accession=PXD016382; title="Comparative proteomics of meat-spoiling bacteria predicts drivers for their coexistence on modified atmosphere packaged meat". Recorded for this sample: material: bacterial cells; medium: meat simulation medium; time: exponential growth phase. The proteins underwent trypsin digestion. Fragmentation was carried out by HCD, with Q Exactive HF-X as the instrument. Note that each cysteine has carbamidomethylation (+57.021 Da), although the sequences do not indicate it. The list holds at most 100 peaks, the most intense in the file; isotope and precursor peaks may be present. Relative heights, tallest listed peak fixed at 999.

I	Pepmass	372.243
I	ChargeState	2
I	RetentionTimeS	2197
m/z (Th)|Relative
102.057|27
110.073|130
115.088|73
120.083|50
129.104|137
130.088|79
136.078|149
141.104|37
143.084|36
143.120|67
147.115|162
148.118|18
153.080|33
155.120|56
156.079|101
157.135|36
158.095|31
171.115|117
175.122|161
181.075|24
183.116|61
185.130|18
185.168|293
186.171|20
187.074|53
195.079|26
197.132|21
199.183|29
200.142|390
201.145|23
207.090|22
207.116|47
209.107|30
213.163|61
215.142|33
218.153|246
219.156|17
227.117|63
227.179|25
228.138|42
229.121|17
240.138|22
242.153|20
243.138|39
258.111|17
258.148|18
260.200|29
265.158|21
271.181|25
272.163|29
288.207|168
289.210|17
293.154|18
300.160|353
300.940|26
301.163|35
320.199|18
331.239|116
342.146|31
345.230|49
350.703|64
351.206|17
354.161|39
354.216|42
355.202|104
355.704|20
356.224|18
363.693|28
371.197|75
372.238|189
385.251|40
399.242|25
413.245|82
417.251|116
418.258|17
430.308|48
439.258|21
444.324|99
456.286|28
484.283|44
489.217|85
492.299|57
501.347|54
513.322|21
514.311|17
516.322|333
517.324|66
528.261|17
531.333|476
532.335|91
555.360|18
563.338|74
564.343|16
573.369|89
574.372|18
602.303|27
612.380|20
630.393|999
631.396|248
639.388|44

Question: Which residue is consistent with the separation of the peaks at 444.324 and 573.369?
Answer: Measured gap 129.045 versus residue mass 129.043: a match to glutamate (E).

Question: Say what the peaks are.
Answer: 102.057 -> imm(E); 129.104 -> y1-H2O; 130.088 -> y1-NH3; 143.120 -> a2; 147.115 -> y1; 148.118 -> y1 13C; 171.115 -> b2; 200.142 -> y2-H2O; 201.145 -> y2-H2O 13C; 218.153 -> y2; 219.156 -> y2 13C; 272.163 -> a3; 300.160 -> b3; 301.163 -> b3 13C; 331.239 -> y3; 356.224 -> ELI internal; 385.251 -> a4; 413.245 -> b4; 444.324 -> y4; 555.360 -> y5-H2O; 573.369 -> y5; 574.372 -> y5 13C; 612.380 -> y6-H2O; 630.393 -> y6; 631.396 -> y6 13C

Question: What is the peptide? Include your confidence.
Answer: IGELIAK
Certainty: good

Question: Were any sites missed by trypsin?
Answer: There are none.